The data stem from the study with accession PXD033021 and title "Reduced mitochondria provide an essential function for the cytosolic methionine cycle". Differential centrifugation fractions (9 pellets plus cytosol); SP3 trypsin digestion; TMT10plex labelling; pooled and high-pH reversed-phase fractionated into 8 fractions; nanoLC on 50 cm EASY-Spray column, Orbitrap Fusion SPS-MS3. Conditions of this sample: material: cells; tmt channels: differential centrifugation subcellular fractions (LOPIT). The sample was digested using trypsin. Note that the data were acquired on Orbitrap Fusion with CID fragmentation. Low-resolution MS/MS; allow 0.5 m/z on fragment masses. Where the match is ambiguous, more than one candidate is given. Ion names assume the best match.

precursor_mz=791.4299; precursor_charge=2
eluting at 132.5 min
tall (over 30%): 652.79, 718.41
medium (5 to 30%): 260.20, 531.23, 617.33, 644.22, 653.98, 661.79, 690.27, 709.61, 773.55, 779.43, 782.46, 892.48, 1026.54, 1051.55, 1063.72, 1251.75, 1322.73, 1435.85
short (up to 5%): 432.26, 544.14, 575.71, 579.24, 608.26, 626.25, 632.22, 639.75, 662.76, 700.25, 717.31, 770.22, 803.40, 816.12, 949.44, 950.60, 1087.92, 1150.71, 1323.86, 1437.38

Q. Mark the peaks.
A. {"b6": 892.48, "b11": 1322.73, "b12": 1435.85, "y7": 690.27, "b5": 779.43, "y2": 260.20, "b3": 531.23, "b8": 1063.72, "b10": 1251.75, "p-H2O++": 782.46, "y10": 1051.55, "b4": 632.22, "y9": 950.60, "y8": 803.40, "b11 iso1": 1323.86, "b7": 949.44}

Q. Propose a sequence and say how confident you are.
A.
1) [TMT6plex]-MAVTFIGNSTAIQ: 99%

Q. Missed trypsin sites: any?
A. There are none.